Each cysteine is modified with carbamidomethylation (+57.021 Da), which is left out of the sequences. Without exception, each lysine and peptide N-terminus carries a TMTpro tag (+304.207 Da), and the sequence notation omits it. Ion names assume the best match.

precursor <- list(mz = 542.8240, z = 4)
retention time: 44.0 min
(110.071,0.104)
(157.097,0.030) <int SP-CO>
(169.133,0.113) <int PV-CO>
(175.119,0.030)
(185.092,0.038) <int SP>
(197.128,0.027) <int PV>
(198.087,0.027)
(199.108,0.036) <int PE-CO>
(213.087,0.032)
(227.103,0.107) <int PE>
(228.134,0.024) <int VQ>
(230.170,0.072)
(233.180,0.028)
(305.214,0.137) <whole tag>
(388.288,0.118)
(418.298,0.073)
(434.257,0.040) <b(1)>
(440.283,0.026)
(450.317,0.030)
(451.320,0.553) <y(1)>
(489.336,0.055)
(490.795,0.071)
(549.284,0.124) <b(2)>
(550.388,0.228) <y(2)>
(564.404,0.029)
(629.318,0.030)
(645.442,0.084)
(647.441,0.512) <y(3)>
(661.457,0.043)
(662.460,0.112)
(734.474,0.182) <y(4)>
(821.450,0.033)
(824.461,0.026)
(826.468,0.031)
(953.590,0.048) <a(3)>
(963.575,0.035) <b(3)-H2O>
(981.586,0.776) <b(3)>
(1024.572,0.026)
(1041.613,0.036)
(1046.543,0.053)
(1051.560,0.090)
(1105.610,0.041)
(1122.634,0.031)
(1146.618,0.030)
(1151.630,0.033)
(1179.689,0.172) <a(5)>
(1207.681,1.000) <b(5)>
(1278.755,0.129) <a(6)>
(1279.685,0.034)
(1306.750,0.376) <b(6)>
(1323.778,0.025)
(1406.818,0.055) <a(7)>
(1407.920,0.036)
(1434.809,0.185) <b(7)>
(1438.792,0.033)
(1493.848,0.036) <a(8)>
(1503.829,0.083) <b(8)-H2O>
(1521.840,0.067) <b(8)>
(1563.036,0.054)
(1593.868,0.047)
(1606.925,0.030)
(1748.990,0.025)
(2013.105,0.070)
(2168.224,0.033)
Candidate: EDKPEVQSPVK
Probability: 99%
Modifications: only the fixed ones
Elemental formula: C78[13C]21H165N17[15N]6O29
Theoretical neutral mass: 2167.2670 Da
Cleavages seen: 9 of 10
Protein match: (E3-independent) E2 ubiquitin-conjugating enzyme (Ube2o, A0A8I6A0W6)
Position in protein: 889-899
Protein's organism: Rattus norvegicus
Observed mass: 2167.267 Da
Order not fixed by the main ion series: P4-E5

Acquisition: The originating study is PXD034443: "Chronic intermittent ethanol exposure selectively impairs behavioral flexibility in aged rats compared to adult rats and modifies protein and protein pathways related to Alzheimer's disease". Species of origin: Rattus norvegicus. Conditions of this sample: material: hippocampus; time: young adult (8 weeks old at start); tmt mix: ethanol gavage and water gavage rats; fraction: 23. Proteins were cut into peptides with trypsin. Which instrument? Q Exactive HF.